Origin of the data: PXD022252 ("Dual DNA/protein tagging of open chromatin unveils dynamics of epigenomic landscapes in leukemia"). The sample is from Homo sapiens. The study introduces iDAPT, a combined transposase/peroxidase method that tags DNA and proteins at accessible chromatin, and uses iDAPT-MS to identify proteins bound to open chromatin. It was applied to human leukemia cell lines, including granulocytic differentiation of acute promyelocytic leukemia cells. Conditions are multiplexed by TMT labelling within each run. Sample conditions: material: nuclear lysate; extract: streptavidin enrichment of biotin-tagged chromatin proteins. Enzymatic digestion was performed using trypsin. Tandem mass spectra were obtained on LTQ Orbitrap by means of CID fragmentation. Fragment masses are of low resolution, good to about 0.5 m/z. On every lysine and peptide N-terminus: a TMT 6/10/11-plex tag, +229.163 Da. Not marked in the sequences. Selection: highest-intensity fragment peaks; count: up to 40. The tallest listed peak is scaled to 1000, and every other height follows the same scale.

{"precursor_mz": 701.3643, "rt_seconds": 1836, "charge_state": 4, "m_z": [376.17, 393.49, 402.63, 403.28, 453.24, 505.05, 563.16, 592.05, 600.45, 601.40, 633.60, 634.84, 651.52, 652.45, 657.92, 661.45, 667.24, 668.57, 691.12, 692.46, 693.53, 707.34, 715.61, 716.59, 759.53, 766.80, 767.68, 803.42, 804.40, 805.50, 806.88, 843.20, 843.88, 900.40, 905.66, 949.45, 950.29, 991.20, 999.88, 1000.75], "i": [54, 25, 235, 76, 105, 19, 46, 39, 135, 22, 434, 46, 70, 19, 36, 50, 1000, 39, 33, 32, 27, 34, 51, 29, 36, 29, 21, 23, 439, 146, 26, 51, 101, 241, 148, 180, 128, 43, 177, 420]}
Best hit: ELEREESGAAESPALVTPDSEK
P(correct): 0.99
Other contenders: none
PTMs: only the fixed ones; Theoretical neutral mass: 2801.4336 Da; Mass error: -2.0 ppm; Intensity explained: 39%; Cleavages seen: 7 of 21; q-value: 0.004; Precursor neutral mass: 2801.428 Da
Fragment matches: [(376.17, "y1"), (402.63, "y5^2"), (453.24, "y6^2"), (707.34, "y4"), (759.53, "b12^2"), (804.40, "y5"), (805.50, "y5 M+1"), (843.88, "b14^2"), (900.40, "b15^2"), (905.66, "y6"), (949.45, "b16^2"), (999.88, "b17^2")]